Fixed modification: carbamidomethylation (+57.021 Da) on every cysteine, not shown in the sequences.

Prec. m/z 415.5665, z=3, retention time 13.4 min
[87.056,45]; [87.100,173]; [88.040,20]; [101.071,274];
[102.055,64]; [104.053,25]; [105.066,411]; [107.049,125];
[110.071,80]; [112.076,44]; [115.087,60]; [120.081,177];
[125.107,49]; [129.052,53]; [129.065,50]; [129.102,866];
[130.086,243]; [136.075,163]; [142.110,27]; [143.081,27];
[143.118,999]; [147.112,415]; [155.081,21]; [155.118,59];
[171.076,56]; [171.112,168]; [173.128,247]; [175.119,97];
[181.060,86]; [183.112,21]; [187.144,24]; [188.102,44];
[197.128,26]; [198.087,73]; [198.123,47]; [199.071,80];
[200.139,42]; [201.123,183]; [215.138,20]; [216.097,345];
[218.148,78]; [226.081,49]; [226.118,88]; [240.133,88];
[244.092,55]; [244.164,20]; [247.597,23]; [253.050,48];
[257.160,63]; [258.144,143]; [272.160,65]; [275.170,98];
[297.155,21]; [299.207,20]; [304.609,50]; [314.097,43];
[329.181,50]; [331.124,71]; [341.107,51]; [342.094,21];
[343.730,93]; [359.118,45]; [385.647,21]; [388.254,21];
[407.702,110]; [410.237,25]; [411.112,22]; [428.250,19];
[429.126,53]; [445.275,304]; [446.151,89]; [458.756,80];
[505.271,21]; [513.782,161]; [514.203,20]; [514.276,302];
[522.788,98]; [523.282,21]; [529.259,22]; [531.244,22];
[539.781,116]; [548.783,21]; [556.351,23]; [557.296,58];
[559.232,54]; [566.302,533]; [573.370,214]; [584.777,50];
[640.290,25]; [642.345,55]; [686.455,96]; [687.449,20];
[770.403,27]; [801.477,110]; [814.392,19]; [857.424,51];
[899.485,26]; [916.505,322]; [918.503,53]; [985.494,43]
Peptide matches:
  LSQDDIKGIQK - 99%
PTMs: none
Elemental formula: C53H93N15O19
Matched intensity: 51%
Cleavages seen: 10 of 10
Source protein: Matrilysin (MMP7, P09237)
Observed mass: 1243.678 Da
Order taken from the database: none
Peak labels:
88.040 D immonium
101.071 Q immonium
129.102 y(1)-H2O
130.086 y(1)-NH3
147.112 y(1)
173.128 a(2)
183.112 b(2)-H2O
201.123 b(2)
257.160 y(2)-H2O
258.144 y(2)-NH3
275.170 y(2)
299.207 IKG internal
329.181 b(3)
331.124 SQD internal
343.730 y(6)++
359.118 QDD internal
388.254 y(3)
428.250 y(4)-NH3
445.275 y(4)
446.151 SQDD internal
458.756 y(8)++
513.782 y(9)-H2O++
514.276 y(9)-NH3++
522.788 y(9)++
557.296 y(10)-H2O++
559.232 b(5)
566.302 y(10)++
573.370 y(5)
686.455 y(6)
801.477 y(7)
857.424 b(8)
899.485 y(8)-NH3
916.505 y(8)

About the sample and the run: The sample under study is from Homo sapiens. Extracellular vesicles isolated from macrophage culture supernatants, digested and analysed by LC-MS/MS on a Q Exactive. Sample conditions: material: extracellular vesicles from monocyte-derived macrophages. Peptides were produced with trypsin as the protease. Precursor fragmentation: HCD.